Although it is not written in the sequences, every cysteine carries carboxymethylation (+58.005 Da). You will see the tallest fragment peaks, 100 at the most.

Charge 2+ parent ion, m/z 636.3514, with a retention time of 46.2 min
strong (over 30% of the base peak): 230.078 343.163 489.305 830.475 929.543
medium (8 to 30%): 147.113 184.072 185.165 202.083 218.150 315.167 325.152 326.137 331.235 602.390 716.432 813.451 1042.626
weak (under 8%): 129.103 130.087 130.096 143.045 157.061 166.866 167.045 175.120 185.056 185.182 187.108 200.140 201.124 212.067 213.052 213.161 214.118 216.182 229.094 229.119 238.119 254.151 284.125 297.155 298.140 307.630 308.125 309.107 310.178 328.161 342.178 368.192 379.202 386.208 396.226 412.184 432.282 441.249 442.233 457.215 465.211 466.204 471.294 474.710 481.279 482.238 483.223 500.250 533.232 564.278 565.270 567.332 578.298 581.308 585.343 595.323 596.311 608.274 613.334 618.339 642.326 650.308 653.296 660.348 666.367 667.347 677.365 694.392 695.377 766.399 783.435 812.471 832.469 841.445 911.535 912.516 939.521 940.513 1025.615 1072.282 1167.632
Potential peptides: {"NDLVNNLGTIAK": "99%"}
Modifications: none | Molecular formula: C54H94N16O19 | Bonds covered: 10 of 11 | Source protein: HSP90B (MEDL_30204, A0A8S3S5L7) | Protein positions: 159-170 | Observed mass: 1270.688 Da
Fragment annotation:
147.113 y1
218.150 y2
331.235 y3
432.282 y4
489.305 y5
602.390 y6
716.432 y7
830.475 y8
929.543 y9
1042.626 y10
230.078 b2
343.163 b3
442.233 b4
129.103 y1-H2O
130.087 y1-NH3
200.140 y2-H2O
201.124 y2-NH3
471.294 y5-H2O
812.471 y8-H2O
813.451 y8-NH3
911.535 y9-H2O
912.516 y9-NH3
212.067 b2-H2O
213.052 b2-NH3
325.152 b3-H2O
326.137 b3-NH3
653.296 b6-NH3
202.083 a2
315.167 a3
185.165 int. LV-CO
213.161 int. LV
214.118 int. VN
229.094 int. NN
229.119 int. DL
328.161 int. VNN
342.178 int. NNL
441.249 int. LVNN

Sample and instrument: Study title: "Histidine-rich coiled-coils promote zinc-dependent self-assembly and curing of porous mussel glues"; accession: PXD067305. The sample material stems from Mytilus edulis. Protease for the digest: trypsin. Note that the instrument was Orbitrap Fusion.